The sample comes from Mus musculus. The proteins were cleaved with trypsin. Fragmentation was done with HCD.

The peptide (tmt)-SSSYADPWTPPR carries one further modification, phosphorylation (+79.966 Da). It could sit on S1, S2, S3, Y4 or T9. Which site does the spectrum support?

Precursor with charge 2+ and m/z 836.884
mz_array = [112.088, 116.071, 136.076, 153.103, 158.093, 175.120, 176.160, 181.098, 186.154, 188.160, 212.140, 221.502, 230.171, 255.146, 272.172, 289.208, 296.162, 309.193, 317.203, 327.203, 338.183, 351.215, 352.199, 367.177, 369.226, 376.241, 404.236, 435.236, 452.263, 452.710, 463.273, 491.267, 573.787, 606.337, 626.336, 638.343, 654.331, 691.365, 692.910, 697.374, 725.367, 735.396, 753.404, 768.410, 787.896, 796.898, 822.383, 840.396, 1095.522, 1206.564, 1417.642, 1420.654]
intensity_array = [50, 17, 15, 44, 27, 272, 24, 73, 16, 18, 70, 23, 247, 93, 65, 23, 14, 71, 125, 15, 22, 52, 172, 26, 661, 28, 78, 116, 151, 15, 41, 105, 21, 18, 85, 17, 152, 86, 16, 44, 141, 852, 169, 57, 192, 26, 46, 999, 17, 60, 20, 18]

Agreement with b4 at 654.331, b5 at 725.367 and b6 at 840.396 is found for T9 but not for Y4. The modification must be on T9, not on S3, to fit b4 at 654.331, b5 at 725.367 and b6 at 840.396. Ion(s) b4 at 654.331, b5 at 725.367 and b6 at 840.396: match for T9, no match for S2. The site of modification is T9; the peptide is (tmt)-SSSYADPWT(ph)PPR.

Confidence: 99%
Annotated peaks: 175.12 -> y1; 272.17 -> y2; 369.23 -> y3; 317.20 -> b1; 404.24 -> b2; 491.27 -> b3; 654.33 -> b4; 725.37 -> b5; 840.40 -> b6; 158.09 -> y1-NH3; 255.15 -> y2-NH3; 351.22 -> y3-H2O; 352.20 -> y3-NH3; 452.26 -> y4-H3PO4; 638.34 -> y5-H3PO4; 735.40 -> y6-H3PO4; 822.38 -> b6-H2O; 1206.56 -> b9-H3PO4; 289.21 -> a1; 376.24 -> a2; 463.27 -> a3; 626.34 -> a4; 697.37 -> a5; 787.90 -> precursor-H3PO4^2+; 112.09 -> imm R-NH3; 136.08 -> imm Y; 230.17 -> cleaved tag